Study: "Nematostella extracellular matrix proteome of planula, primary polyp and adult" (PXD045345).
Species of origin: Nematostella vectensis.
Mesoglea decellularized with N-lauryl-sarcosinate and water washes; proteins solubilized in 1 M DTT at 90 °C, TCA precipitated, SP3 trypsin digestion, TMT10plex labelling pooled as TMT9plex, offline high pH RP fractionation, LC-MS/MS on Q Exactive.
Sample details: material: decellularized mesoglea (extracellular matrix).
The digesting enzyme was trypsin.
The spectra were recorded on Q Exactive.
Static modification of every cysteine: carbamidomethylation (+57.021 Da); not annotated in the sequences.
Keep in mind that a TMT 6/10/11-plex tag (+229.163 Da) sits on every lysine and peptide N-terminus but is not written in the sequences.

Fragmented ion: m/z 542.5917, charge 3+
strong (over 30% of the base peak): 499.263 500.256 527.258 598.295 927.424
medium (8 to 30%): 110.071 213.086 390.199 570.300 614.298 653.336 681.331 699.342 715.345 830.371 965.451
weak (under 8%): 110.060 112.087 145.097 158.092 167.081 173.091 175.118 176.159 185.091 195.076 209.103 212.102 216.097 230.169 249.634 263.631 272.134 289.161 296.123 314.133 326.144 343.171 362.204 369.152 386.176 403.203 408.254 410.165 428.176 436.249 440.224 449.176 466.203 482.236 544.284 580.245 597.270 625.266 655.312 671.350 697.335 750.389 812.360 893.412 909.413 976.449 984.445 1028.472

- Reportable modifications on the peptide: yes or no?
  None.

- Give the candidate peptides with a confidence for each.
  CHATPDTNPNNR [0.99]

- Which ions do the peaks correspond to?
  y1 (175.118); y2 (289.161); y3 (403.203); y4 (500.256); y5 (614.298); y6 (715.345); y7 (830.371); y8 (927.424); y9 (1028.472); b1 (390.199); b2 (527.258); b3 (598.295); b4 (699.342); y1-NH3 (158.092); y2-NH3 (272.134); y3-NH3 (386.176); y5-NH3 (597.270); y6-H2O (697.335); y7-H2O (812.360); y8-H2O (909.413); b4-H2O (681.331); b6-H2O (893.412); a1 (362.204); a2 (499.263); a3 (570.300); a4 (671.350); internal AT-CO (145.097); internal AT (173.091); internal PD-CO (185.091); internal HA (209.103); internal NP (212.102); internal PD (213.086); internal TN (216.097); internal TPD-H2O (296.123); internal TPD (314.133); internal NPN (326.144); internal PDTN (428.176); imm. H (110.071); imm. R-NH3 (112.087); tag ion (230.169)